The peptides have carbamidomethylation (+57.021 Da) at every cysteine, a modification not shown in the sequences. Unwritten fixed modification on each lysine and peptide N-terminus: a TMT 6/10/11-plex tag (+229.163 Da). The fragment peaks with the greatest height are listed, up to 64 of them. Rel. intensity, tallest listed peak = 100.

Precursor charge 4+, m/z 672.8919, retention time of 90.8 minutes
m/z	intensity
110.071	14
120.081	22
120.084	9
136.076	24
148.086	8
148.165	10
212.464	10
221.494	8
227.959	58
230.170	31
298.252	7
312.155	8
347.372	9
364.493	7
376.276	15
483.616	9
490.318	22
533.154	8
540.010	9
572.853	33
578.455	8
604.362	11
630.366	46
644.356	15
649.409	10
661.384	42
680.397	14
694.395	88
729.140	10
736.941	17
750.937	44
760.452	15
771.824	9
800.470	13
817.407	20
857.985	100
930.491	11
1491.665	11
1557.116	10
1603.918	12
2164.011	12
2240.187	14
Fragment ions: 376.276 is y1 +K; 490.318 is y2 +N; 604.362 is y3 +N; 661.384 is y4 +G; 760.452 is y5 +V; 572.853 is b6++; 630.366 is b7++ +D; 694.395 is b8++ +Q; 750.937 is b9++ +I; 800.470 is b10++ +V; 857.985 is b11++ +D; 644.356 is y4-NH3; 230.170 is tag ion
ID: TIDDLKDQIVDLTVGNNK
Certainty: very high, 99%
Mass error: +2.6 ppm; Intensity explained: 56%; Taxon: Homo sapiens

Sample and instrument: The sample was prepared from Drosophila melanogaster. Recorded for this sample: material: embryos; time: 18-24 h after egg laying; extract: anti-HA immunoprecipitation; mixed conditions: BRWD3-HA IP and Oregon-R control IP, 3 replicates each. Protein cleavage by trypsin. Spectra were acquired by HCD fragmentation; the instrument was Orbitrap Fusion.